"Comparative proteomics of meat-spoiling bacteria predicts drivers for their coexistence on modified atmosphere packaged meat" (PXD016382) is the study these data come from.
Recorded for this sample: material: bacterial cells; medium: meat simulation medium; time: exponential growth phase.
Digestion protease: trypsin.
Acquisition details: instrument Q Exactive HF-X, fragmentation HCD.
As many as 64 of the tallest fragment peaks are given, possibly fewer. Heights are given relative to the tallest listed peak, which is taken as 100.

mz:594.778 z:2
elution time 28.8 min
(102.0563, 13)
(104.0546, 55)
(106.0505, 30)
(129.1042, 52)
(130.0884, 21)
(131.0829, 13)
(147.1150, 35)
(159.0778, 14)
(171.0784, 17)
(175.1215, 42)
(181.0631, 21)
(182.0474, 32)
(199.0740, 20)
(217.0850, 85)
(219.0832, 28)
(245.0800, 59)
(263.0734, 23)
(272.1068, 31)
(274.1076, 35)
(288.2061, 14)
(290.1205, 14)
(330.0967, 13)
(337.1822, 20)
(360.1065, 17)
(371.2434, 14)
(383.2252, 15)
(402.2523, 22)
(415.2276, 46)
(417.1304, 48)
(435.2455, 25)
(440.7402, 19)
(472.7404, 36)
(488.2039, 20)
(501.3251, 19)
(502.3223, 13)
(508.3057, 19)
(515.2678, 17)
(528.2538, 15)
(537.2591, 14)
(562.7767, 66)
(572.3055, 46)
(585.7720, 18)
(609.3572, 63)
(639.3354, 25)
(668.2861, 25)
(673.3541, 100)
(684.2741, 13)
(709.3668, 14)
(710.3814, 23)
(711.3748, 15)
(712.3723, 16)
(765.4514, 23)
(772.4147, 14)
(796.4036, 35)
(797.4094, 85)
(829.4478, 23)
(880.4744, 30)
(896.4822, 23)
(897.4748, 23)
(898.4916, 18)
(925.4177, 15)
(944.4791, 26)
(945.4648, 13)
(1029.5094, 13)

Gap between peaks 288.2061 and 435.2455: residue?
A gap of 147.0394 fits methionine (M) with oxidation, residue mass 147.0354.

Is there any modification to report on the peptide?
Yes. Mods: oxidation on M8.

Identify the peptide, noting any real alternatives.
DEDGVTHM(ox)LR
Est. probability: 99%

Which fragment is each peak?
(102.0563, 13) [immonium E]
(104.0546, 55) [immonium M]
(106.0505, 30) [n/a]
(129.1042, 52) [n/a]
(130.0884, 21) [n/a]
(131.0829, 13) [n/a]
(147.1150, 35) [n/a]
(159.0778, 14) [n/a]
(171.0784, 17) [n/a]
(175.1215, 42) [y1+]
(181.0631, 21) [n/a]
(182.0474, 32) [n/a]
(199.0740, 20) [n/a]
(217.0850, 85) [a2+]
(219.0832, 28) [n/a]
(245.0800, 59) [b2+]
(263.0734, 23) [n/a]
(272.1068, 31) [n/a]
(274.1076, 35) [n/a]
(288.2061, 14) [y2+]
(290.1205, 14) [n/a]
(330.0967, 13) [n/a]
(337.1822, 20) [y5++]
(360.1065, 17) [b3+]
(371.2434, 14) [y3-CH4SO+]
(383.2252, 15) [y7-CH4SO++]
(402.2523, 22) [n/a]
(415.2276, 46) [y7++]
(417.1304, 48) [b4+]
(435.2455, 25) [y3+]
(440.7402, 19) [y8-CH4SO++]
(472.7404, 36) [y8++]
(488.2039, 20) [n/a]
(501.3251, 19) [n/a]
(502.3223, 13) [n/a]
(508.3057, 19) [y4-CH4SO+]
(515.2678, 17) [n/a]
(528.2538, 15) [y9-H2O++]
(537.2591, 14) [y9++]
(562.7767, 66) [p-CH4SO++]
(572.3055, 46) [y4+]
(585.7720, 18) [p-H2O++]
(609.3572, 63) [y5-CH4SO+]
(639.3354, 25) [n/a]
(668.2861, 25) [n/a]
(673.3541, 100) [y5+]
(684.2741, 13) [n/a]
(709.3668, 14) [n/a]
(710.3814, 23) [n/a]
(711.3748, 15) [n/a]
(712.3723, 16) [n/a]
(765.4514, 23) [y7-CH4SO+]
(772.4147, 14) [y6+]
(796.4036, 35) [n/a]
(797.4094, 85) [n/a]
(829.4478, 23) [y7+]
(880.4744, 30) [y8-CH4SO+]
(896.4822, 23) [n/a]
(897.4748, 23) [n/a]
(898.4916, 18) [n/a]
(925.4177, 15) [n/a]
(944.4791, 26) [y8+]
(945.4648, 13) [n/a]
(1029.5094, 13) [n/a]